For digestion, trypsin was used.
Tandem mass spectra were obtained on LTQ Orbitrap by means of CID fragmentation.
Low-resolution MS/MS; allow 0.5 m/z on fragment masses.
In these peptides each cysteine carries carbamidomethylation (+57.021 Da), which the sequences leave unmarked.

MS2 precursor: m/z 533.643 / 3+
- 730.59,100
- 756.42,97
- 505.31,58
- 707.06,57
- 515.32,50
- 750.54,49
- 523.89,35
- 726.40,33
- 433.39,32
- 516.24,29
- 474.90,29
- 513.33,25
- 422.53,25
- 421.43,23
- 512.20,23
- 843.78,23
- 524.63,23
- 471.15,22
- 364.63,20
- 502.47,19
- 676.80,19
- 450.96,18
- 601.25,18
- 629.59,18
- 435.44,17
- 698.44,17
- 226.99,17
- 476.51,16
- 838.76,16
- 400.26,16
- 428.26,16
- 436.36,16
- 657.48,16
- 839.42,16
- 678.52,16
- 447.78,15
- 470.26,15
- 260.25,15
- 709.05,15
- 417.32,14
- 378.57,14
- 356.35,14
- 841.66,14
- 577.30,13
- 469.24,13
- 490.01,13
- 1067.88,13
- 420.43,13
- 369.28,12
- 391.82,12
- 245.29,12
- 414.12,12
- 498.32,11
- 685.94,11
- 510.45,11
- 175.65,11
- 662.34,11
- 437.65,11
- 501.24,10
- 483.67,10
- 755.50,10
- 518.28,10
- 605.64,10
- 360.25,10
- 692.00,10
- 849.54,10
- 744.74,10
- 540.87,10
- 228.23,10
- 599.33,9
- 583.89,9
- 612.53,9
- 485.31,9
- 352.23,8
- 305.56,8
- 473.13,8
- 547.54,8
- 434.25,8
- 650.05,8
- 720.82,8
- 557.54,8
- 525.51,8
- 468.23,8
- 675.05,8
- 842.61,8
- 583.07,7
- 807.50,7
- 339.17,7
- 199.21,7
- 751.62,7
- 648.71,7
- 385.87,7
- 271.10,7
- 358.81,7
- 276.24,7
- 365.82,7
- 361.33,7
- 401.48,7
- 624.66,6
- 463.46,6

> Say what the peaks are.
* 276.24 = y2 +EK
* 502.47 = y4 +LL
* 730.59 = y6 +NN
* 422.53 = y7 2+ +I
* 433.39 = y11 3+
* 707.06 = y12 2+ +D
* 750.54 = y13 2+ +S
* 657.48 = b6
* 756.42 = b7 +V
* 435.44 = b8 2+ +I

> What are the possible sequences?
VSDKINVINNLLEK
P(correct): 99%
Other contenders: -

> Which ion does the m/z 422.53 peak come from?
That peak, m/z 422.53, is y7 2+: the last 7 residues (INNLLEK), charge 2+.

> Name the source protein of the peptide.
Phosphoglycerate kinase (pgk, A0A136WDD3, Anaerotignum neopropionicum), residues 202 to 215.